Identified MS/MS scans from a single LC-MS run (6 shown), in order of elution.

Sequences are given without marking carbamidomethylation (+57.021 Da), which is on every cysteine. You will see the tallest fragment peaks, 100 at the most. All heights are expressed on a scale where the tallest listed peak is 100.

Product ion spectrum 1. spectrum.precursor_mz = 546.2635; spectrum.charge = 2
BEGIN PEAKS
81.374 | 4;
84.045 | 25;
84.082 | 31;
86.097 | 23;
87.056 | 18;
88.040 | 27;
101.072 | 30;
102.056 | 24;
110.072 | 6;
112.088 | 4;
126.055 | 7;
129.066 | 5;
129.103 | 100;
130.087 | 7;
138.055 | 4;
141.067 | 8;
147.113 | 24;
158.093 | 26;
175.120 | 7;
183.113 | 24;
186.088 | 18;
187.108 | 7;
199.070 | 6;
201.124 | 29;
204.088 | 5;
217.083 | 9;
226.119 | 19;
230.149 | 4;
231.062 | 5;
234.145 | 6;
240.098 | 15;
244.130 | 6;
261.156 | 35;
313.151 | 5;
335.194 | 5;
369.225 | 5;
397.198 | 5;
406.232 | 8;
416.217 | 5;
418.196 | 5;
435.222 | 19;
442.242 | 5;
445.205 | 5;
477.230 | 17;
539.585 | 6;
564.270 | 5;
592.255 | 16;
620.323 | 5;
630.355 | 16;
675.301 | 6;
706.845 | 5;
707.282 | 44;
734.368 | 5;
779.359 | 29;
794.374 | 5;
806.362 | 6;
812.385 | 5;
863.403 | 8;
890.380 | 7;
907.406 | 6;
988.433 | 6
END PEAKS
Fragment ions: 147.11 (y1); 234.15 (y2); 335.19 (y3); 406.23 (y4); 620.32 (y6); 734.37 (y7); 863.40 (y8); 129.10 (y1-H2O); 130.09 (y1-NH3); 102.06 (a1); 201.12 (a2); 84.05 (immonium E-H2O); 84.08 (immonium K-NH3); 87.06 (immonium N); 88.04 (immonium D)
Candidate: EVENDVATSK [90%]
Another precursor seems to contribute: QQIKDDTVDDSENK, 3+, precursor 545.59. Ions: 261.16 (y2); 477.23 (y4); 592.26 (y5); 707.28 (y6); 907.41 (y8)

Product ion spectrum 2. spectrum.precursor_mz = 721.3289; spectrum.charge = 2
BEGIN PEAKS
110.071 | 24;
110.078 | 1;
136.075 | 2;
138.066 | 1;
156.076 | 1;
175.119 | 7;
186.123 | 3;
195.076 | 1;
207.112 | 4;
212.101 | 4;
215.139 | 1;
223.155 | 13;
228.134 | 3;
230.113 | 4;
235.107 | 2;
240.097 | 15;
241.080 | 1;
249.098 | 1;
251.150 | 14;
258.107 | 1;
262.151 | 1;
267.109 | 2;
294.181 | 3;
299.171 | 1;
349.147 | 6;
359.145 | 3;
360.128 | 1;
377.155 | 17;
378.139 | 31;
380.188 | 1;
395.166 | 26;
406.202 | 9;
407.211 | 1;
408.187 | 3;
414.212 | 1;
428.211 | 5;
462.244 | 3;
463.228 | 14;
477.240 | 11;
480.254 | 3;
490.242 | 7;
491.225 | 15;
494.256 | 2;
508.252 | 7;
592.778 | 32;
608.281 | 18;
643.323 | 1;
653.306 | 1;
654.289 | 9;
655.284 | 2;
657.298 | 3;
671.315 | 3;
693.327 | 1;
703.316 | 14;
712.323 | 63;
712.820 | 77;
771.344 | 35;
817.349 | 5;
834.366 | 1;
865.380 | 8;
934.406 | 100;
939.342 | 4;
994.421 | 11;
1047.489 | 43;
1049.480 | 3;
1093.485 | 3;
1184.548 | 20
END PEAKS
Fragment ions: 175.12 (y1); 262.15 (y2); 406.20 (y4); 477.24 (y5); 608.28 (y6); 771.34 (y7); 934.41 (y8); 1047.49 (y9); 1184.55 (y10); 592.78 (y10²⁺); 657.30 (y11²⁺); 258.11 (b2); 395.17 (b3); 508.25 (b4); 671.32 (b5); 240.10 (b2-H2O); 241.08 (b2-NH3); 377.16 (b3-H2O); 378.14 (b3-NH3); 490.24 (b4-H2O); 491.23 (b4-NH3); 653.31 (b5-H2O); 654.29 (b5-NH3); 817.35 (b6-NH3); 230.11 (a2); 480.25 (a4); 643.32 (a5); 712.32 (p-H2O²⁺); 712.82 (p-NH3²⁺); 223.16 (HI-CO internal); 249.10 (EH-H2O internal); 251.15 (HI internal); 267.11 (EH internal); 414.21 (HIY internal); 110.07 (immonium H); 136.08 (immonium Y)
Candidate: QEHIYYMAGSSR [99%]

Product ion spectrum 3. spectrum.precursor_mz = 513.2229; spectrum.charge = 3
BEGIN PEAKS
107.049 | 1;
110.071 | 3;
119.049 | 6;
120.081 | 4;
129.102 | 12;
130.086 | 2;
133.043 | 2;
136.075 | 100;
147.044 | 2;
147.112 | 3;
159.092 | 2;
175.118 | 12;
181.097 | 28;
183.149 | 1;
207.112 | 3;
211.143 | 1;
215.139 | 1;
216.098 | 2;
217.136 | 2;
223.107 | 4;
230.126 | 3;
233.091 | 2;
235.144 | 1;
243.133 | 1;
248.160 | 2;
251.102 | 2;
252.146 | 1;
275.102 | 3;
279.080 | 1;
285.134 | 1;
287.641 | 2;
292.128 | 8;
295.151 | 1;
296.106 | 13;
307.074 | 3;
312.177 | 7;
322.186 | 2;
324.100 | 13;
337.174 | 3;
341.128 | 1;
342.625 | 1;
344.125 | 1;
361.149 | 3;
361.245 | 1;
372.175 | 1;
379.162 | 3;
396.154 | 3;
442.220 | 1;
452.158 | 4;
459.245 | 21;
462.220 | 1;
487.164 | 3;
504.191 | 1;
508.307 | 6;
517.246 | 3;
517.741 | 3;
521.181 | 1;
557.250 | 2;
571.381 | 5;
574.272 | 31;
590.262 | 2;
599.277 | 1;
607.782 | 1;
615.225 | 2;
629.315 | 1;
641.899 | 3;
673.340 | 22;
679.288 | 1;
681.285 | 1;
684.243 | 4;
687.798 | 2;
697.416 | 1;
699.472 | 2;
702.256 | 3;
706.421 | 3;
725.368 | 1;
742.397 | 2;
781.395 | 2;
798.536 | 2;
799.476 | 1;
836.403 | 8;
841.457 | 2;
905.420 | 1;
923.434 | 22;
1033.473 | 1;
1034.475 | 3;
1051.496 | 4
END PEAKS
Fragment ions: 175.12 (y1); 312.18 (y2); 459.25 (y3); 230.13 (y3²⁺); 574.27 (y4); 287.64 (y4²⁺); 673.34 (y5); 337.17 (y5²⁺); 836.40 (y6); 923.43 (y7); 462.22 (y7²⁺); 1051.50 (y8); 607.78 (y9²⁺); 687.80 (y10²⁺); 324.10 (b2); 487.16 (b3); 615.23 (b4); 702.26 (b5); 295.15 (y2-NH3); 442.22 (y3-NH3); 557.25 (y4-NH3); 905.42 (y7-H2O); 1033.47 (y8-H2O); 1034.48 (y8-NH3); 517.25 (y8-H2O²⁺); 517.74 (y8-NH3²⁺); 679.29 (y10-NH3²⁺); 684.24 (b5-H2O); 296.11 (a2); 216.10 (QS internal); 223.11 (SY-CO internal); 233.09 (SY-H2O internal); 251.10 (SY internal); 285.13 (FH internal); 292.13 (YQ internal); 361.15 (YQS-H2O internal); 379.16 (YQS internal); 452.16 (CYQ internal); 110.07 (immonium H); 120.08 (immonium F); 133.04 (immonium C(cam)); 136.08 (immonium Y)
Candidate: YCYQSYVDFHR [99%]
Another precursor seems to contribute: KELEEIVKPIITK, 3+, precursor 513.98. Ions: 147.11 (y1); 248.16 (y2); 361.25 (y3); 571.38 (y5); 629.32 (b5); 699.47 (y6); 742.40 (b6)

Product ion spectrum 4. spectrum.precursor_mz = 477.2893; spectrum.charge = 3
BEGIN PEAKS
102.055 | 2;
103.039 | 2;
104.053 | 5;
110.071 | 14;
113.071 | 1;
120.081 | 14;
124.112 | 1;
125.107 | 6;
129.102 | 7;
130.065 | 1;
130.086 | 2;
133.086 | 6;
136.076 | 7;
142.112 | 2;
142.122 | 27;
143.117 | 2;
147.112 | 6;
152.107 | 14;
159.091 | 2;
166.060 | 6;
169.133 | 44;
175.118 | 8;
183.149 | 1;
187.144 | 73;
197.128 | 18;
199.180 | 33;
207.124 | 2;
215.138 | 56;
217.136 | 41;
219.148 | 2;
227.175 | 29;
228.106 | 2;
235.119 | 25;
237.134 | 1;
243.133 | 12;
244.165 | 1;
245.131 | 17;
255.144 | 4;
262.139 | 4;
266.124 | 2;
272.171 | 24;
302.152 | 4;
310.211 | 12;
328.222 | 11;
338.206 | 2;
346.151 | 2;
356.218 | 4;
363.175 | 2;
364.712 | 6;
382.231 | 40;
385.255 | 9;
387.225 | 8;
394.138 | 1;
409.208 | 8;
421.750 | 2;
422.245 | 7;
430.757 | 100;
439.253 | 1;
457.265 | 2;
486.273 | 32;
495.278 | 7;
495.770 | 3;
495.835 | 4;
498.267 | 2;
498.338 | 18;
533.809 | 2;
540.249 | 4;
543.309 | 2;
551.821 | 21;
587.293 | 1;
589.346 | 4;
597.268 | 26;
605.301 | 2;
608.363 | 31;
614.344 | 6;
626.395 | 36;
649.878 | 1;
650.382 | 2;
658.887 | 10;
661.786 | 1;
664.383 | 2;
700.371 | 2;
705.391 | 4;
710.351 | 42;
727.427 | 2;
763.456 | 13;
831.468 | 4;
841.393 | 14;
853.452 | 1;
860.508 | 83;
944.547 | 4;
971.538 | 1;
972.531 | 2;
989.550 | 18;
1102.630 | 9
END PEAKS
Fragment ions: 175.12 (y1); 272.17 (y2); 385.26 (y3); 498.34 (y4); 626.40 (y5); 763.46 (y6); 382.23 (y6²⁺); 860.51 (y7); 430.76 (y7²⁺); 989.55 (y8); 495.28 (y8²⁺); 1102.63 (y9); 551.82 (y9²⁺); 608.36 (y10²⁺); 658.89 (y11²⁺); 215.14 (b2); 328.22 (b3); 255.14 (y2-NH3); 422.25 (y7-NH3²⁺); 971.54 (y8-H2O); 972.53 (y8-NH3); 486.27 (y8-H2O²⁺); 543.31 (y9-NH3²⁺); 649.88 (y11-H2O²⁺); 197.13 (b2-H2O); 310.21 (b3-H2O); 187.14 (a2); 199.18 (LL-CO internal); 207.12 (PH-CO internal); 227.18 (LL internal); 235.12 (PH internal); 243.13 (LE internal); 266.12 (HQ internal); 338.21 (LLE-H2O internal); 356.22 (LLE internal); 363.18 (PHQ internal); 457.27 (TLLE internal); 589.35 (PHQLL internal); 102.06 (immonium E); 110.07 (immonium H); 650.38 (y11-H2O²⁺ 13C)
Candidate: LTLLEPHQLLPR [99%]
Another precursor seems to contribute: LMIGMFDK, 2+, precursor 477.74. Ions: 147.11 (y1); 245.13 (b2); 262.14 (y2); 409.21 (y3); 540.25 (y4); 597.27 (y5); 710.35 (y6); 841.39 (y7)

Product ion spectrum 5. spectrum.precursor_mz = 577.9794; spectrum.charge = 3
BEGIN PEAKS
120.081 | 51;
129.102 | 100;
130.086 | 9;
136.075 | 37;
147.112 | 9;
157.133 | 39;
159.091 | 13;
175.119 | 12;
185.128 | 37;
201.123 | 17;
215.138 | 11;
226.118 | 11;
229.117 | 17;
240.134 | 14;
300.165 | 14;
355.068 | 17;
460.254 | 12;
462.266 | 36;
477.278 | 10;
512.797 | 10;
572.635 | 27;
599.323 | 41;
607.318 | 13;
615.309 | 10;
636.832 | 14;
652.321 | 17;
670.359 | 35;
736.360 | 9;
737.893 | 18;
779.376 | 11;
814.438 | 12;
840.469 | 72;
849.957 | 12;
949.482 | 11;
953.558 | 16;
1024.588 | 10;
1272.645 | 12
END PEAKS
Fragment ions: 175.12 (y1); 462.27 (y4); 599.32 (y5); 300.17 (y5²⁺); 670.36 (y6); 840.47 (y8); 953.56 (y9); 477.28 (y9²⁺); 1024.59 (y10); 512.80 (y10²⁺); 737.89 (y14²⁺); 779.38 (b7); 949.48 (b9); 240.13 (b2-H2O); 157.13 (AL-CO internal); 185.13 (AL internal); 201.12 (SL internal); 120.08 (immonium F)
Candidate: KEFTAMALGLAHSLSR [99%]

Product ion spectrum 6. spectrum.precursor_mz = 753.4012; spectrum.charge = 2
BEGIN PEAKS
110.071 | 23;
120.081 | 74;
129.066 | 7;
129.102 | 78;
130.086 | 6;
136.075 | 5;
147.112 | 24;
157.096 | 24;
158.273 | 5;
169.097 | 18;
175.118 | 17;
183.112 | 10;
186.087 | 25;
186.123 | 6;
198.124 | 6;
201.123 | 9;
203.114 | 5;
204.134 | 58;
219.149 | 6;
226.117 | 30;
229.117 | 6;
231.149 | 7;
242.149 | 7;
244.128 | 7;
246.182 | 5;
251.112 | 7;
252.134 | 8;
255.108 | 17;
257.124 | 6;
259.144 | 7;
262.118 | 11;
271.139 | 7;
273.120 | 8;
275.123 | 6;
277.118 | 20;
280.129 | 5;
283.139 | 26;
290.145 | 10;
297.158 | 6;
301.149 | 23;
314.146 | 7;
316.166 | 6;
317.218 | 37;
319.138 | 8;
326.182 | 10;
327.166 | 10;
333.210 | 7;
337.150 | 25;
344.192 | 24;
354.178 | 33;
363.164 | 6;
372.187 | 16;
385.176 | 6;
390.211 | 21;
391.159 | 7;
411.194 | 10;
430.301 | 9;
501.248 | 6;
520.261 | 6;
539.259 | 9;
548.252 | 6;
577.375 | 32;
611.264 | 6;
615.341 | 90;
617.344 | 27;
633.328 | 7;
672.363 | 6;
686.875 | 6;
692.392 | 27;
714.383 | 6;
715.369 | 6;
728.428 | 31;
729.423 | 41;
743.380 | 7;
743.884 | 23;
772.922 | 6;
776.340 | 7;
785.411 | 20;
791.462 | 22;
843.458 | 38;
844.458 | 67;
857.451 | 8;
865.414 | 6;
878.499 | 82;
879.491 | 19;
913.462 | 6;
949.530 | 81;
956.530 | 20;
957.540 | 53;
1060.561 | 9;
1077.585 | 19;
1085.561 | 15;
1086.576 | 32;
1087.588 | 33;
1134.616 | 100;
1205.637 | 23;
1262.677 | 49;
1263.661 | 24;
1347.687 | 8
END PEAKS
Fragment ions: 147.11 (y1); 204.13 (y2); 317.22 (y3); 430.30 (y4); 577.38 (y5); 692.39 (y6); 791.46 (y7); 878.50 (y8); 949.53 (y9); 1077.59 (y10); 1134.62 (y11); 1205.64 (y12); 1262.68 (y13); 244.13 (b3); 301.15 (b4); 372.19 (b5); 129.10 (y1-H2O); 130.09 (y1-NH3); 186.12 (y2-H2O); 1060.56 (y10-NH3); 672.36 (y14-H2O²⁺); 226.12 (b3-H2O); 283.14 (b4-H2O); 354.18 (b5-H2O); 411.19 (b6-H2O); 539.26 (b7-H2O); 344.19 (a5); 129.07 (GA internal); 157.10 (VG internal); 186.09 (GQ internal); 257.12 (AGQ internal); 314.15 (GAGQ internal); 120.08 (immonium F)
Candidate: GSVGAGQASVDFLLGK [99%]

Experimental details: In terms of species, the sample is from Nezara viridula. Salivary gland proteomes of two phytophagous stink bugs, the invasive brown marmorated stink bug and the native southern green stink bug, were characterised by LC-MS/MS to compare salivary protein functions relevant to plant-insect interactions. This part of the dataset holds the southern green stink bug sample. Recorded for this sample: material: salivary glands; sex and stage: mature female; extract: soluble protein extract, trypsin digest. The protein sample was treated with trypsin for digestion. Note that the instrument was Q Exactive Plus.